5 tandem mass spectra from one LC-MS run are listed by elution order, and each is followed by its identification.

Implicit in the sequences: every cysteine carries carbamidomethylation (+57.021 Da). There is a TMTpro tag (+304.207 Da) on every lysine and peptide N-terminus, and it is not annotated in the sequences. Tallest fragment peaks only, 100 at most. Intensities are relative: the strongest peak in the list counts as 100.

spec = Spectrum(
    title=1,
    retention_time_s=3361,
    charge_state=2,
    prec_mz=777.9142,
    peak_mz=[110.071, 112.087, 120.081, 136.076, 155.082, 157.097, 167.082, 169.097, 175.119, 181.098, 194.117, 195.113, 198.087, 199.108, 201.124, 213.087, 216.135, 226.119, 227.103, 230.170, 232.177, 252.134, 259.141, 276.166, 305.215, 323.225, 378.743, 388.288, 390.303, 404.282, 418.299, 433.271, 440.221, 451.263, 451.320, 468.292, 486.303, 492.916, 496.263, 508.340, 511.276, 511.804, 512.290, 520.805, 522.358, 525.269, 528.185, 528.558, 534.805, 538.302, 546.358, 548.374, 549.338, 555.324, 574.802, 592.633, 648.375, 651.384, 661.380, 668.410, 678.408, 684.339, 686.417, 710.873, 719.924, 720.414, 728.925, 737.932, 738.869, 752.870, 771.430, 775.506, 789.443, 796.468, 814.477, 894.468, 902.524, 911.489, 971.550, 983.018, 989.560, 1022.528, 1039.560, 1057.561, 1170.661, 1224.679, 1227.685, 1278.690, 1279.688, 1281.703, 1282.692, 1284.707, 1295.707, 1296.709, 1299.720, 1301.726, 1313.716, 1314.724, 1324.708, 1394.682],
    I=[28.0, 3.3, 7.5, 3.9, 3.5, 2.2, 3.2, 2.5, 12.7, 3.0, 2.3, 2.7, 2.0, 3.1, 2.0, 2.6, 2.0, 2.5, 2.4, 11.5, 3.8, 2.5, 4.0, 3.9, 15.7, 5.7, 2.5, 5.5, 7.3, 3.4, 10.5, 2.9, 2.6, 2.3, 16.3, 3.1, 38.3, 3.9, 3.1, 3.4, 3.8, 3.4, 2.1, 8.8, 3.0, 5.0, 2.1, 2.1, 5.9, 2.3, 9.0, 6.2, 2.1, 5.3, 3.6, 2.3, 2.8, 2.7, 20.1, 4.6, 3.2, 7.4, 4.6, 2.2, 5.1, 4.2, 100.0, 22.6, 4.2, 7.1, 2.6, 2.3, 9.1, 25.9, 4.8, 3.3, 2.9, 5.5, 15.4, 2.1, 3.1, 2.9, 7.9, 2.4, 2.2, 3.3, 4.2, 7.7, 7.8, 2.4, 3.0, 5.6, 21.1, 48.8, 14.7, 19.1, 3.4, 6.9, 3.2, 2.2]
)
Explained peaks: imm R-NH3 112.087, y1+ 175.119, y2-NH3+ 259.141, y2+ 276.166, whole tag 305.215, a1+ 390.303, b1+ 418.299, y4-H2O+ 468.292, y4+ 486.303, b2+ 546.358, y5-H3PO4+ 555.324, b3+ 661.380, y6-H3PO4+ 668.410, parent-H3PO4++ 728.925, b4-H2O+ 771.430, b4+ 789.443, y7-H3PO4+ 796.468, b5+ 902.524, y8-H3PO4+ 911.489, b6-H3PO4+ 971.550, y9-H3PO4+ 1039.560
Likeliest peptide: LQDQLS[Phospho]PLTR
ID confidence: confident
Modifications: phosphorylation on S6; Cleavages seen: 8 of 9; Measured neutral mass: 1553.814 Da; Cleavage: one end was not made by the enzyme; Residues the ladder does not order: P7-L8

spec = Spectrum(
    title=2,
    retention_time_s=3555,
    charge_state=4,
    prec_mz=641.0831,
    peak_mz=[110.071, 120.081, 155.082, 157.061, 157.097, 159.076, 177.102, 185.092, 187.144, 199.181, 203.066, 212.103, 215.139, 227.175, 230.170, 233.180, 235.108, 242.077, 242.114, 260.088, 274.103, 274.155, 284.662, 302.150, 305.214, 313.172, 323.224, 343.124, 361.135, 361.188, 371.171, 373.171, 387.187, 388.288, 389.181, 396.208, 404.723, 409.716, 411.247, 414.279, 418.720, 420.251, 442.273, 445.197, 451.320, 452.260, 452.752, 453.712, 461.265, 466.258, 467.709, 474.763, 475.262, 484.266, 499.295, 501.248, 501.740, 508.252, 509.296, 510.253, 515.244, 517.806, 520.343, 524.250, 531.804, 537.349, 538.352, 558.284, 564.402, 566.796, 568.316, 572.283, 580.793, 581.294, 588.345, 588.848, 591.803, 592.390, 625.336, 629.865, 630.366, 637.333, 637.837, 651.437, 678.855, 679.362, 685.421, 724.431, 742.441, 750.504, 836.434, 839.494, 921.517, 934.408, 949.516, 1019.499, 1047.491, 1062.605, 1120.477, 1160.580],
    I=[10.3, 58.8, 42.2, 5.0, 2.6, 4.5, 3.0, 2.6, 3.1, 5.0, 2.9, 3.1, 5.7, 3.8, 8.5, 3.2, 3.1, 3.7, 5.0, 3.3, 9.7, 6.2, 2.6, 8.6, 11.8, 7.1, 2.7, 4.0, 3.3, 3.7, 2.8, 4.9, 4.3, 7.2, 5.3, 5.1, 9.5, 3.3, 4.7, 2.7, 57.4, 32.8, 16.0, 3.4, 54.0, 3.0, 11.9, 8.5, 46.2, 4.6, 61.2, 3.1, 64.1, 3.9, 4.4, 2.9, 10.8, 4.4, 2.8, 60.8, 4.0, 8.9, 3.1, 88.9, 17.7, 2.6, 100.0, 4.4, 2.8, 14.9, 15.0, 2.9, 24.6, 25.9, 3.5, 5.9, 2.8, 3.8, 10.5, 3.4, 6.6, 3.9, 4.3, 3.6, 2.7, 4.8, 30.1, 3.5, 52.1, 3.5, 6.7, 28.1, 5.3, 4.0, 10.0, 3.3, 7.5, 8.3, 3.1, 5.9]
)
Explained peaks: imm H 110.071, imm F 120.081, internal GP 155.082, internal SP-CO 157.097, internal TG 159.076, internal SP 185.092, internal LT-CO 187.144, internal II-CO 199.181, internal DS 203.066, internal PN 212.103, internal LT 215.139, internal II 227.175, internal FS 235.108, internal GDS-H2O 242.077, internal SPG 242.114, internal GDS 260.088, internal TGD 274.103, b3-H3PO4++ 284.662, internal PGF 302.150, whole tag 305.214, b4-H3PO4++ 313.172, internal TGDS 361.135, internal LTGD 387.187, internal SPGF 389.181, y5-H2O++ 411.247, a1+ 414.279, b6-H3PO4++ 418.720, y5++ 420.251, b1+ 442.273, y1+ 451.320, b6++ 467.709, b7-H3PO4++ 475.262, b2+ 499.295, b7-H2O++ 515.244, y2-H2O+ 520.343, b7++ 524.250, b8-H3PO4++ 531.804, y2+ 538.352, b3-H3PO4+ 568.316, b8-NH3++ 572.283, b8++ 580.793, b8++ isotope 581.294, b9-H3PO4++ 588.345, b9-H3PO4++ isotope 588.848, b4-H3PO4+ 625.336, b9++ 637.333, b9++ isotope 637.837, b10-H2O++ 678.855, b10-H2O++ isotope 679.362, y3+ 685.421, y4-H2O+ 724.431, y4+ 742.441, b6-H3PO4+ 836.434, y5+ 839.494, b6+ 934.408, b7-H3PO4+ 949.516, a7+ 1019.499, b7+ 1047.491, b8-H3PO4+ 1062.605, b8+ 1160.580
Likeliest peptide: HGS[Phospho]GPNIILTGDSSPGFSK picked at isotope +2
ID confidence: confident
Modifications: phosphorylation on S3; Cleavages seen: 11 of 18; Measured neutral mass: 2560.303 Da (M+2 peak); Residues the ladder does not order: S3-N6, T10-S14

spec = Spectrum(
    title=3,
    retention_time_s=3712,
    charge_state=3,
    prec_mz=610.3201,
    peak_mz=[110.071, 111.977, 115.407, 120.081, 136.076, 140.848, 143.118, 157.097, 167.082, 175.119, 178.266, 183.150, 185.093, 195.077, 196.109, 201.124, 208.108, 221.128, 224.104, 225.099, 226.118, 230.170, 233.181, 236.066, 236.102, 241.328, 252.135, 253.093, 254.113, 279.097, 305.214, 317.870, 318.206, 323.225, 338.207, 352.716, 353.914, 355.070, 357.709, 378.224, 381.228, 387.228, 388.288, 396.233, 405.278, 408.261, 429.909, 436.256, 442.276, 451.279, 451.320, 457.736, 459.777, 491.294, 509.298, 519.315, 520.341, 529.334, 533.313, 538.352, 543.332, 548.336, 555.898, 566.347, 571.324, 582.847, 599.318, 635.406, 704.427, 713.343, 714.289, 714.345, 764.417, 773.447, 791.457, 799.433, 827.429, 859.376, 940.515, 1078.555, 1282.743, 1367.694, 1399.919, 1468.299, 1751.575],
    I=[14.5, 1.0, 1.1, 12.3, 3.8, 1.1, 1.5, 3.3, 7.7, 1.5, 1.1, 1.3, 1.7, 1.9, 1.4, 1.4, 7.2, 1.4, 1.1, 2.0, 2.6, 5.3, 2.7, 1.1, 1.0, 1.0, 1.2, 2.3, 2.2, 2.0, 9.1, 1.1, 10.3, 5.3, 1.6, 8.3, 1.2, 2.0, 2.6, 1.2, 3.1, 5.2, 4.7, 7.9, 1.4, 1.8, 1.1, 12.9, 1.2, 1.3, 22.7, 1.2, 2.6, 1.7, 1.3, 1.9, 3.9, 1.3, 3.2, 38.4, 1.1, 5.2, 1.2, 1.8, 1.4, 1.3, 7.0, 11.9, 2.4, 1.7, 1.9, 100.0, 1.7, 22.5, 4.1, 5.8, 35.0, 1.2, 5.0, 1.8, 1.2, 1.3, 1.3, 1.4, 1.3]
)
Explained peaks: imm Y 136.076, internal PS-CO 157.097, internal PS-H2O 167.082, internal PS 185.093, internal IS 201.124, internal YD 279.097, whole tag 305.214, y3++ 318.206, y4-H3PO4++ 352.716, y5-H3PO4++ 396.233, a1+ 408.261, b1+ 436.256, y1+ 451.320, y2-H2O+ 520.341, y2+ 538.352, a2+ 571.324, b2+ 599.318, y3+ 635.406, y4-H3PO4+ 704.427, b3+ 714.345, y5-H3PO4+ 791.457, a4+ 799.433, b4+ 827.429, b5+ 940.515
Likeliest peptide: MYDIISS[Phospho]PSK
ID confidence: confident
Modifications: phosphorylation on S7; Cleavages seen: 8 of 9; Measured neutral mass: 1827.938 Da; Cleavage: one end was not made by the enzyme; Residues the ladder does not order: S6-S7

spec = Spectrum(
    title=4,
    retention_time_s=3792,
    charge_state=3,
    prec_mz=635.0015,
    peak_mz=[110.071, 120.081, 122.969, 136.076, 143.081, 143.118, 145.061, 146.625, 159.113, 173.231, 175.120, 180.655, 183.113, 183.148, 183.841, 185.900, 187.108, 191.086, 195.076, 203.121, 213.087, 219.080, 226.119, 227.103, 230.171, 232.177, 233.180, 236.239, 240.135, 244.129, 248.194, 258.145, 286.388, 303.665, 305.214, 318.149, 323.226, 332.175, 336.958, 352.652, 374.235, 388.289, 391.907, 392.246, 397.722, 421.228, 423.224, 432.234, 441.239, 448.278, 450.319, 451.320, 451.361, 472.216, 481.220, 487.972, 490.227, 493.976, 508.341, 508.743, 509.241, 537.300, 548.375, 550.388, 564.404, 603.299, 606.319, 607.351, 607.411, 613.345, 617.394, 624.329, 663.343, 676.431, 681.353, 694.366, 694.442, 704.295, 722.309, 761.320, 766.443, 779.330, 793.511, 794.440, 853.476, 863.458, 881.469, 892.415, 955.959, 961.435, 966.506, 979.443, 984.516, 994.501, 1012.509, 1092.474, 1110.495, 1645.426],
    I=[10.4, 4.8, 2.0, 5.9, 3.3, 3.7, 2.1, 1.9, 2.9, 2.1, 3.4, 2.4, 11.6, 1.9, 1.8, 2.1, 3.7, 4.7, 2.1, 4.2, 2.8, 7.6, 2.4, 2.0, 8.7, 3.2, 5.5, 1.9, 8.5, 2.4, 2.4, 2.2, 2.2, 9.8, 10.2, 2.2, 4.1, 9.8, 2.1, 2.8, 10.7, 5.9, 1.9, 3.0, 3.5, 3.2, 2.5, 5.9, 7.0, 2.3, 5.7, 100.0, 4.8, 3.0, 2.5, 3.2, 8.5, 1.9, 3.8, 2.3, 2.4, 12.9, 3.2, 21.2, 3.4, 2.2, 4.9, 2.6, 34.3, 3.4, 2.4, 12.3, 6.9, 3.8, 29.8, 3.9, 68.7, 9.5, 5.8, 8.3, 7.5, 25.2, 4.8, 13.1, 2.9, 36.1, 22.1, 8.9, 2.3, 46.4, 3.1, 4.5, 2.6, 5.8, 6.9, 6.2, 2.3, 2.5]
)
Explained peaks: imm Y 136.076, internal SG 145.061, internal VS-CO 159.113, internal VS 187.108, internal SM-CO 191.086, internal SM 219.080, internal VSG-H2O 226.119, internal SGL-H2O 240.135, internal VSG 244.129, internal SGL 258.145, whole tag 305.214, internal SMV 318.149, y1+ 451.320, b1+ 472.216, b2-H3PO4+ 537.300, y2+ 550.388, y3+ 607.411, b3-H3PO4+ 624.329, y4-H2O+ 676.431, b4-H3PO4+ 681.353, y4+ 694.442, b3-H2O+ 704.295, b3+ 722.309, b4-H2O+ 761.320, b4+ 779.330, y5+ 793.511, b5-H3PO4+ 794.440, b6-H3PO4+ 881.469, b5+ 892.415, b6-H2O+ 961.435, b6+ 979.443, b7-H3PO4+ 1012.509, b7-H2O+ 1092.474, b7+ 1110.495
Likeliest peptide: S[Phospho]YSGLSMVSGVK
ID confidence: confident
Modifications: phosphorylation on S1; Cleavages seen: 10 of 11; Measured neutral mass: 1901.983 Da; Cleavage: one end was not made by the enzyme; Residues the ladder does not order: Y2-S3

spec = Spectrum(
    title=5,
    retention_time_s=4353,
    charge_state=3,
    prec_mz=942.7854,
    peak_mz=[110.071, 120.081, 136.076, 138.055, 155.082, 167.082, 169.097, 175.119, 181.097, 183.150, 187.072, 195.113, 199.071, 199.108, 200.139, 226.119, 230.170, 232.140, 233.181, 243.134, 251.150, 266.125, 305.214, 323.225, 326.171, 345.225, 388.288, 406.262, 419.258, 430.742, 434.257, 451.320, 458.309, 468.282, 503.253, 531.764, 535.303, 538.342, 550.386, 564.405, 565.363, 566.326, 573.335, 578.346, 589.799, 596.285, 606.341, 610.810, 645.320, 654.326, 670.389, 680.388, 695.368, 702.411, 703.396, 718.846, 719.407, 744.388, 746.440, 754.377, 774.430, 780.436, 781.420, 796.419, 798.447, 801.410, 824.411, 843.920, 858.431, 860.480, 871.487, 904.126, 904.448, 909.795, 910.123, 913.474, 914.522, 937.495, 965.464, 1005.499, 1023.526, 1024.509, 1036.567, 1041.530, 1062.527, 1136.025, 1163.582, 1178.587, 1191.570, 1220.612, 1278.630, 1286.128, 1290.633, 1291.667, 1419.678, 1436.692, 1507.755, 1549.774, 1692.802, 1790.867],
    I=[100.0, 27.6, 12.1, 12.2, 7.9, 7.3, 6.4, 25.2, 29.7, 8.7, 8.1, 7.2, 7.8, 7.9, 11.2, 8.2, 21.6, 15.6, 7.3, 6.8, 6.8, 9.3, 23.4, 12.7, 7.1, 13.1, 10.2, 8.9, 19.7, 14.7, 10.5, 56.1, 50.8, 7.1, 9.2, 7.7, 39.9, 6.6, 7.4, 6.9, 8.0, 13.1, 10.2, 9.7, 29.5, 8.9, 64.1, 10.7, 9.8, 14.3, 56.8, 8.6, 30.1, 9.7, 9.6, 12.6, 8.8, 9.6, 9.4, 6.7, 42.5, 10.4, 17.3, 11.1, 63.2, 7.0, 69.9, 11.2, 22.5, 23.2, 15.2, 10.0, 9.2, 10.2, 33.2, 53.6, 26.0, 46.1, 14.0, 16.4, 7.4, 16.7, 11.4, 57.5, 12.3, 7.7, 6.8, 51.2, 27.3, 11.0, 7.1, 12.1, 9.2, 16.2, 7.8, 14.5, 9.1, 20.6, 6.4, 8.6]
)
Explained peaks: imm H 110.071, imm F 120.081, y1+ 175.119, internal QP 226.119, y2+ 232.140, internal EL 243.134, internal LH 251.150, internal HQ 266.125, whole tag 305.214, internal PDI 326.171, y3+ 345.225, b1+ 419.258, y4+ 458.309, b2+ 566.326, y5+ 573.335, y10++ 589.799, y6+ 670.389, b3+ 695.368, y13++ 754.377, y7-H2O+ 780.436, y7-NH3+ 781.420, a4+ 796.419, y7+ 798.447, b4+ 824.411, b12-H3PO4++ 843.920, parent-H3PO4+++ 909.795, parent-H3PO4+++ isotope 910.123, y8+ 913.474, b5+ 937.495, b14-H3PO4++ 965.464, y9-H2O+ 1023.526, y9-NH3+ 1024.509, b6+ 1036.567, y9+ 1041.530, y10+ 1178.587, b8-H3PO4+ 1220.612, y11+ 1291.667, b10-H3PO4+ 1436.692, y13+ 1507.755, b11-H3PO4+ 1549.774, y16-H3PO4+ 1790.867
Likeliest peptide: NFEELVS[Phospho]DSELHQDQPDILGR picked at isotope +1
ID confidence: confident
Modifications: phosphorylation on S7; Cleavages seen: 18 of 20; Measured neutral mass: 2825.334 Da (M+1 peak); Residues the ladder does not order: S7-D8, S9-E10

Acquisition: The sample analysed here came from Homo sapiens. Experimental condition: strain: HEC-50B; material: cells; time: 12 days culture; extract: phosphopeptides (Fe-NTA enrichment); mixed conditions: wild type and MAPK14 knockout, 2D monolayer and 3D spheroid; fraction: 4. The digesting enzyme was trypsin. For these measurements the instrument was Orbitrap Exploris 480 and fragmentation was done by HCD.